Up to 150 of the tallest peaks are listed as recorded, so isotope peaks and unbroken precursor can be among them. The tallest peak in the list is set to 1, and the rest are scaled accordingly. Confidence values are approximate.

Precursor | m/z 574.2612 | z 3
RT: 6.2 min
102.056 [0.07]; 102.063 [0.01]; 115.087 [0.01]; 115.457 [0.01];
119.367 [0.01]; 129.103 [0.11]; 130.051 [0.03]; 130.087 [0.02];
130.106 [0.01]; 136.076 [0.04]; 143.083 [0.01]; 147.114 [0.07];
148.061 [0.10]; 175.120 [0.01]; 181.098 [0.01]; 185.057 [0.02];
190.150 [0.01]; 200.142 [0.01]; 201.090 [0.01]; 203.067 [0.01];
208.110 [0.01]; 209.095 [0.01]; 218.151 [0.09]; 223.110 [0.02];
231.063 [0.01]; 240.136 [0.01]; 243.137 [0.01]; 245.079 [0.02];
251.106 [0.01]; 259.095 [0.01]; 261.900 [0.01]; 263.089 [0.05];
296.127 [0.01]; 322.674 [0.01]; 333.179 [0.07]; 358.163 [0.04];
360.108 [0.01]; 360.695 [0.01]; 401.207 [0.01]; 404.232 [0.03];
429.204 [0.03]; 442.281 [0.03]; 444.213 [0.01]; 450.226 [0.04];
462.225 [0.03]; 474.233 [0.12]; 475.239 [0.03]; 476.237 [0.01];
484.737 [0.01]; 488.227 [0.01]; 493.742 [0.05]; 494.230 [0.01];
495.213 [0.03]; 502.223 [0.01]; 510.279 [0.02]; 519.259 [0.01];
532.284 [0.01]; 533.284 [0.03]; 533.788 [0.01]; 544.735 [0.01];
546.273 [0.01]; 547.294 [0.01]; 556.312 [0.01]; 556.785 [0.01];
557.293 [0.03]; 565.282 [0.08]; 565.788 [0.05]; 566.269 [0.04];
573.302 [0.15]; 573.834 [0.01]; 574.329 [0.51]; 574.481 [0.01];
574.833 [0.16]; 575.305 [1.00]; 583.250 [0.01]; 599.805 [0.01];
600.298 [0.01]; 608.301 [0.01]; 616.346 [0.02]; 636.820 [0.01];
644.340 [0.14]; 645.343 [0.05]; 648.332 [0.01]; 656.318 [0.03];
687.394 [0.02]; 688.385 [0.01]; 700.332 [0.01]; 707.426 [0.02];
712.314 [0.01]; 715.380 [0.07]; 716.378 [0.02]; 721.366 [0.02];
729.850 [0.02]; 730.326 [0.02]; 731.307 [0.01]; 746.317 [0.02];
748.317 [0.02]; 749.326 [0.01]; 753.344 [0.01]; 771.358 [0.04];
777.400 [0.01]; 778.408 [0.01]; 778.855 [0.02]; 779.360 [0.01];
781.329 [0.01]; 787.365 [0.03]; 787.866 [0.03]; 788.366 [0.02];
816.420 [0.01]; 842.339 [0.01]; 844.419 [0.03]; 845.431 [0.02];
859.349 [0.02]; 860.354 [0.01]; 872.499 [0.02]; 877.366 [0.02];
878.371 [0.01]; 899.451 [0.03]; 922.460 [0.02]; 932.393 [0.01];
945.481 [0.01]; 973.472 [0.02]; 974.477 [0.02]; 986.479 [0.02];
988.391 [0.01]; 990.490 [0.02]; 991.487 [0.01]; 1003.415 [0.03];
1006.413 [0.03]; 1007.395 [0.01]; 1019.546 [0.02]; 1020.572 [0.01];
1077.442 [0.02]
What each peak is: 102.056 immonium E, 130.051 y(1)-H2O, 148.061 y(1), 245.079 y(2)-H2O, 263.089 y(2), 322.674 b(6)(2+), 360.108 y(3)-H2O, 474.233 b(4), 475.239 b(4)+i, 608.301 b(11)(2+), 616.346 a(6), 636.820 b(12)(2+), 644.340 b(6), 645.343 b(6)+i, 715.380 b(7), 716.378 b(7)+i, 729.850 b(14)(2+), 748.317 y(7), 749.326 y(7)+i, 778.855 b(15)-NH3(2+), 779.360 b(15)-NH3(2+)+i, 787.365 b(15)(2+), 787.866 b(15)(2+)+i, 788.366 b(15)(2+)+2i, 844.419 b(8), 859.349 y(8)-H2O, 860.354 y(8)-H2O+i, 877.366 y(8), 878.371 y(8)+i, 973.472 b(9), 974.477 b(9)+i, 988.391 y(9)-H2O, 1006.413 y(9), 1077.442 y(10)
Peptide candidates: {"RTTDVAAEEKNGADDE": "secure"}
PTMs: none | Elemental formula: C67H109N21O32 | Precursor error: +4.1 ppm | Matched intensity: 23% | Bonds covered: 9 of 15 | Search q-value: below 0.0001 | Species: Acididesulfobacillus acetoxydans | Measured neutral mass: 1719.762 Da

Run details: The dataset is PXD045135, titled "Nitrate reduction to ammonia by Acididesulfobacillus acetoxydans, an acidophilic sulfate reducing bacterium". The analysed material came from Acididesulfobacillus acetoxydans. Recorded for this sample: strain: DSM 29876; material: cells; medium: anoxic basal medium with glycerol and yeast extract; time: mid-exponential phase; treatment: nitrate as electron acceptor (20 mM nitrate). The proteins were cleaved with trypsin. Fragmentation: HCD; instrument: Orbitrap Exploris 480.